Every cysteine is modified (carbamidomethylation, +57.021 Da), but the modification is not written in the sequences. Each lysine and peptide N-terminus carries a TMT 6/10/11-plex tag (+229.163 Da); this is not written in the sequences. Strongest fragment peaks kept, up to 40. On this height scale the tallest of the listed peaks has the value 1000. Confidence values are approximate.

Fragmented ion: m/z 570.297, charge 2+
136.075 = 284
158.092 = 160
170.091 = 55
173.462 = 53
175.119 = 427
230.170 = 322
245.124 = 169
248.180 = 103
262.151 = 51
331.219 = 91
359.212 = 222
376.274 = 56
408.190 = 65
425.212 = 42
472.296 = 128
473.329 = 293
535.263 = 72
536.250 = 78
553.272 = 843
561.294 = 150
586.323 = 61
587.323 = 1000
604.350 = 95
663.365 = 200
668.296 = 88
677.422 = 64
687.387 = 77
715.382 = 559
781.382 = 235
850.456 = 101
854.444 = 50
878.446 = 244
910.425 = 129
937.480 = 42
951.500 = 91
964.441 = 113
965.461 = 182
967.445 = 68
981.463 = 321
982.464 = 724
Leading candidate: ELDQYSR [99%]
Monoisotopic mass: 1138.5821 Da | Bonds covered: 6 of 6 | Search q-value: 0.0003 | Precursor neutral mass: 1138.579 Da | Residues the ladder does not order: none
Labelled peaks:
136.075 imm(Y)
158.092 y1-NH3
175.119 y1
230.170 cleaved tag
245.124 y2-NH3
262.151 y2
331.219 a1
359.212 b1
408.190 y3-NH3
425.212 y3
472.296 b2
535.263 y4-H2O
536.250 y4-NH3
553.272 y4
561.294 precursor-H2O^2
587.323 b3
668.296 y5
687.387 a4
715.382 b4
781.382 y6
878.446 b5

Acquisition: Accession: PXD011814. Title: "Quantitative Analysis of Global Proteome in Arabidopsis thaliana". Sampled organism(s): Arabidopsis thaliana. Experimental condition: material: seedling. Peptides were produced with trypsin as the protease. The spectra come from Q Exactive, and fragmentation was by HCD.